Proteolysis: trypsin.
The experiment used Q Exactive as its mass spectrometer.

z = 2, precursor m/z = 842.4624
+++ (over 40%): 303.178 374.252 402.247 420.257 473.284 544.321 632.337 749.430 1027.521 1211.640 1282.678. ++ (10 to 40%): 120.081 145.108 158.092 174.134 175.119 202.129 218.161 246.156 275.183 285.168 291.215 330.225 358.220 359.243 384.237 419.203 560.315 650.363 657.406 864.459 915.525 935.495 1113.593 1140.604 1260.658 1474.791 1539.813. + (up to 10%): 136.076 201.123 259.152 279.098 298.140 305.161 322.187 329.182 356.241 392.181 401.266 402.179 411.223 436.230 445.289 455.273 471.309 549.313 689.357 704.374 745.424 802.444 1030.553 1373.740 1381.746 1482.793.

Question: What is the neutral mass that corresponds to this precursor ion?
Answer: 1682.910 Da = 2 × (m/z − 1.00728).

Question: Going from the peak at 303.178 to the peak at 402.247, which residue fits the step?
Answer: The separation is 99.069, consistent with valine (V) at residue mass 99.068.

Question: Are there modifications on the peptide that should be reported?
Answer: Yes, an iTRAQ 4-plex tag on the N-terminus.

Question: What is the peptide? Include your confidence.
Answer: (+144.10)-GTVAAIYDVTLNFR (prob. 99%)

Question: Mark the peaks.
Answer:
y1 +R: 175.119
y2 +F: 322.187
y3 +N: 436.230
y4 +L: 549.313
y5 +T: 650.363
y6 +V: 749.430
y7 +D: 864.459
y8 +Y: 1027.521
y9 +I: 1140.604
y10 +A: 1211.640
y11 +A: 1282.678
y12 +V: 1381.746
y13 +T: 1482.793
b1 +(+144.10)-G: 202.129
b2 +T: 303.178
b3 +V: 402.247
b4 +A: 473.284
b5 +A: 544.321
b6 +I: 657.406
b8 +YD: 935.495
y1-NH3: 158.092
y2-NH3: 305.161
y3-NH3: 419.203
b2-H2O: 285.168
b3-H2O: 384.237
b4-H2O: 455.273
a1: 174.134
a2: 275.183
a3: 374.252
a4: 445.289
int. TV: 201.123
int. YD: 279.098
int. TLN: 329.182
int. IYD: 392.181
imm. F: 120.081
imm. Y: 136.076
whole tag: 145.108

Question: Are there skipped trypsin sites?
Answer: No site was missed.

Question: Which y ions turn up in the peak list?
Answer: y1, y2, y3, y4, y5, y6, y7, y8, y9, y10, y11, y12 and y13.